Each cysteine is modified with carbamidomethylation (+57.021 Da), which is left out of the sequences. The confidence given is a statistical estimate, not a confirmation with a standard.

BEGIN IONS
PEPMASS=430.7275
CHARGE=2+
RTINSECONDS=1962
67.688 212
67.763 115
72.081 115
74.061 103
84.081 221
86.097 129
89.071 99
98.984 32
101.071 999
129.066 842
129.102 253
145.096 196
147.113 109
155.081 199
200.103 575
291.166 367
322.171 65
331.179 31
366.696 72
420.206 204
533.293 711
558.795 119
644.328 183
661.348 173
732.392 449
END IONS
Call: GAAQLEGSK, probability 99%
Chemical formula: C35H61N11O14 | Theoretical neutral mass: 859.4399 Da | Explained intensity: 82% | Backbone bonds with an ion: 6 of 8 | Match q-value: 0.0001 | Source protein: Phosphoribosylamine--glycine ligase (purD, Q88DK2) | Protein's organism: Pseudomonas putida | Observed mass: 859.440 Da
Annotated peaks: K-NH3 immonium = 84.081 | L/I immonium = 86.097 | a2 = 101.071 | b2 = 129.066 | y1-H2O = 129.102 | y1 = 147.113 | b3 = 200.103 | y3 = 291.166 | y6-H2O^2+ = 322.171 | y6^2+ = 331.179 | y7^2+ = 366.696 | y4 = 420.206 | y5 = 533.293 | y6-NH3 = 644.328 | y6 = 661.348 | y7 = 732.392

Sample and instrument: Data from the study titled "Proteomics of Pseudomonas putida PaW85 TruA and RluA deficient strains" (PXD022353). The sample analysed here came from Pseudomonas putida KT2440. Sample details: strain: PaW85 (KT2440 isogenic); material: whole cells; genotype: truA deletion; medium: M9 glucose + casamino acids; time: mid-log phase. The proteins underwent trypsin digestion. Measured on LTQ Orbitrap XL.